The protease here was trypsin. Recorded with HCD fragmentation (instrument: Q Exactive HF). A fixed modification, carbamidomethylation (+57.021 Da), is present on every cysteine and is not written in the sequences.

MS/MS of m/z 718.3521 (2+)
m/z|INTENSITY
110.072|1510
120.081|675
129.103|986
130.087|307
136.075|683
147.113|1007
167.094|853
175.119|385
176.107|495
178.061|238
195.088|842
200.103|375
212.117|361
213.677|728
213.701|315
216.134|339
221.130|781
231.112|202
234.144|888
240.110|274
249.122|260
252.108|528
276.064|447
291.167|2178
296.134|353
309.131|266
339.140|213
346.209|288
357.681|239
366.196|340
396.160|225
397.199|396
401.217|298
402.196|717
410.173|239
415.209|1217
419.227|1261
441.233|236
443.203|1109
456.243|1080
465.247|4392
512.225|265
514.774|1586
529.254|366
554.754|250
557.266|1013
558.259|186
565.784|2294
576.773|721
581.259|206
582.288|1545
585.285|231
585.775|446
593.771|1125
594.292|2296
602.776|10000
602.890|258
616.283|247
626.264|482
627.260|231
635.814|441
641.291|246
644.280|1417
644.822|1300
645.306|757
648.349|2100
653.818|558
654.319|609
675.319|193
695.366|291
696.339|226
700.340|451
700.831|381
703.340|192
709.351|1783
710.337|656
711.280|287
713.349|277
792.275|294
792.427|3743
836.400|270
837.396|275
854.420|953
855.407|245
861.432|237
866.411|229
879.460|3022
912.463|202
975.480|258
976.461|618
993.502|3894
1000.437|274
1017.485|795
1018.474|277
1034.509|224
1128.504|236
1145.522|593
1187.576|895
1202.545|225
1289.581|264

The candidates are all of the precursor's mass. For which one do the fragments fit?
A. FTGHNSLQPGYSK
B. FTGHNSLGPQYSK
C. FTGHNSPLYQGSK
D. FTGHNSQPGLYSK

FTGHNSPLYQGSK, option C.

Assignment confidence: firm
Fragment ions:
Imm-H	110.072
Imm-F	120.081
y1-H2O	129.103
y1-NH3	130.087
Imm-Y	136.075
y1	147.113
int. GH-CO	167.094
int. GH	195.088
y2-H2O	216.134
a2	221.130
b2-H2O	231.112
y2	234.144
b2	249.122
int. HN	252.108
y3	291.167
int. TGH	296.134
int. GHN	309.131
int. HNS	339.140
y4-H2O	401.217
y4-NH3	402.196
a4	415.209
y4	419.227
b4	443.203
y10-NH3^2	557.266
y10^2	565.784
y5	582.288
y11-H2O^2	585.285
y11-NH3^2	585.775
y11^2	594.292
a6	616.283
b6-H2O	626.264
b6-NH3	627.260
y12-H2O^2	635.814
b6	644.280
y12^2	644.822
b12^2	645.306
y6	695.366
precursor-H2O^2	709.351
y7	792.427
b8-H2O	836.400
b8-NH3	837.396
b8	854.420
y8-H2O	861.432
y8	879.460
y9-H2O	975.480
y9-NH3	976.461
y9	993.502
b9-NH3	1000.437
b9	1017.485
b10-NH3	1128.504
b10	1145.522
y11	1187.576
b11	1202.545
b12	1289.581